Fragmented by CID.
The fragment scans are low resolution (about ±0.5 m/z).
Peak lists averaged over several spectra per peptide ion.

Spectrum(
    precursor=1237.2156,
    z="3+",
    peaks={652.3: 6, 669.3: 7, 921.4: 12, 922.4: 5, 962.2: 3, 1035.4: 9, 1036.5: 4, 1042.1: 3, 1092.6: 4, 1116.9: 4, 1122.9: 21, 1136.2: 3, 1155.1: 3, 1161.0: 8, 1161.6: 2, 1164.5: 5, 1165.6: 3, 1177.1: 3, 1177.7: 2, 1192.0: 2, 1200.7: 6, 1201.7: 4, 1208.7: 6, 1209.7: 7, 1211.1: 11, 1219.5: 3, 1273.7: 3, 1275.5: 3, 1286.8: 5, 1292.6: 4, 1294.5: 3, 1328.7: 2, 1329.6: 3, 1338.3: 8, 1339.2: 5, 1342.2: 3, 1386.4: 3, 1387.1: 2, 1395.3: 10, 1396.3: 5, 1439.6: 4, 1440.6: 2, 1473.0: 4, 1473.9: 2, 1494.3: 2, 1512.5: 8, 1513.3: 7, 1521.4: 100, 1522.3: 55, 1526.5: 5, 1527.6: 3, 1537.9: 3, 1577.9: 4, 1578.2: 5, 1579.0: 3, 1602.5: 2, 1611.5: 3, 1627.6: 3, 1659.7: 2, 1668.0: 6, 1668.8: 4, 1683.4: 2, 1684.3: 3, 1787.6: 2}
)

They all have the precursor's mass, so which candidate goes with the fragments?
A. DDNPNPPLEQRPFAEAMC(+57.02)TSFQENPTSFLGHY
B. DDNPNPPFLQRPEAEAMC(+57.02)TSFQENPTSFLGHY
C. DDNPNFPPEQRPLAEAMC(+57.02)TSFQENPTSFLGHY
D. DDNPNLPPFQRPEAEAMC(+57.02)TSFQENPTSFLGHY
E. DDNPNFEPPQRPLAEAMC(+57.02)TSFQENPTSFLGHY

Option D: DDNPNLPPFQRPEAEAMC(+57.02)TSFQENPTSFLGHY. Matched b and y ions by option: 22 for A, 25 for B, 24 for C, 28 for D and 24 for E.

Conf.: near certain, 99%
Fragment assignments:
652.3  b6-NH3
669.3  b6
921.4  y8
922.4  y8 isotope
1035.4  y9
1036.5  y9 isotope
1042.1  b18^2
1092.6  b19^2
1122.9  y29^3
1136.2  b20^2
1164.5  y10
1165.6  y10 isotope
1208.7  y21^2
1209.7  b21^2
1273.7  b22^2
1275.5  y11-NH3
1292.6  y11
1294.5  b11
1395.3  b24^2
1439.6  y12
1440.6  y12 isotope
1494.3  b26^2
1521.4  y26^2
1577.9  y27^2
1627.6  y14
1683.4  y29^2
1787.6  y15